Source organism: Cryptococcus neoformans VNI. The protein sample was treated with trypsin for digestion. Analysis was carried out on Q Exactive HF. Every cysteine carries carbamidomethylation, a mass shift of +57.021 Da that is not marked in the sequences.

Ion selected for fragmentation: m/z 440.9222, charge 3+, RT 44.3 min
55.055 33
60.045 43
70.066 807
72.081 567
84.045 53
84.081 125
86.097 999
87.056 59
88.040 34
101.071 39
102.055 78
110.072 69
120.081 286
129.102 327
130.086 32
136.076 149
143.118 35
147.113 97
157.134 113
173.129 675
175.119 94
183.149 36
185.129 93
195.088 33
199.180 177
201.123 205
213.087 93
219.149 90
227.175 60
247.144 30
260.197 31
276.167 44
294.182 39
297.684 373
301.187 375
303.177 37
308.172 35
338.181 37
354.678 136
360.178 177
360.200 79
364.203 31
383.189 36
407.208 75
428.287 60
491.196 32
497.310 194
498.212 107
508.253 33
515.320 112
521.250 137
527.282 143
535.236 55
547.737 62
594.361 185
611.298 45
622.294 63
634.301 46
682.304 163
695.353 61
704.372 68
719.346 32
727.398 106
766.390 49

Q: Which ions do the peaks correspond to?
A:
60.045 a1
70.066 Imm-P
72.081 Imm-V
84.081 Imm-K-NH3
86.097 Imm-L/I
88.040 Imm-D
129.102 y1-H2O
130.086 y1-NH3
147.113 y1
173.129 a2
201.123 b2
213.087 internal PD
294.182 internal PPV
297.684 y6^2
301.187 y3
364.203 b7^2
428.287 b4
497.310 y5
515.320 b5
594.361 y6
727.398 b7

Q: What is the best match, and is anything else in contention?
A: SIKVSPDPPVPGK
Probability correct: 99%